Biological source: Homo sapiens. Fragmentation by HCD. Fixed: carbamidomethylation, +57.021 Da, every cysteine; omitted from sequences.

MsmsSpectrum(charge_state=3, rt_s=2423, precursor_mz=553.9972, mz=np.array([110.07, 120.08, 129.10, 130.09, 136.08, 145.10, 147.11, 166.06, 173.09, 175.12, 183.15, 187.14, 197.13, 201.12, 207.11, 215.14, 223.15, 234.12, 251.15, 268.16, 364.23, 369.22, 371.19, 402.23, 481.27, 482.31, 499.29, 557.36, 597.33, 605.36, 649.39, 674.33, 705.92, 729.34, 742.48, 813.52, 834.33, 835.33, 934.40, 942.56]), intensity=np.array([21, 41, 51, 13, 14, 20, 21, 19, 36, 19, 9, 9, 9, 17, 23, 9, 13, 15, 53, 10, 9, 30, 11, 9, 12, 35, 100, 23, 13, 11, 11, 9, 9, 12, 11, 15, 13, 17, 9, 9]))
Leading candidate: IHLSGPLEAGKPITVK (confidence 99%)
Mods: none
Formula: C76H130N20O21
Calculated monoisotopic mass: 1658.9719 Da
Mass error: -1.3 ppm
Share of listed intensity explained: 34%
Species: Homo sapiens
Measured neutral mass: 1658.970 Da
Peak assignments: 251.15 [b2], 129.10 [y1-18], 557.36 [y5], 110.07 [imm(H)], 147.11 [y1], 813.52 [y8], 130.09 [y1-17], 223.15 [a2], 371.19 [int(LEAG)], 742.48 [y7], 605.36 [y12^2+], 268.16 [int(GPL)], 364.23 [b3], 942.56 [y9]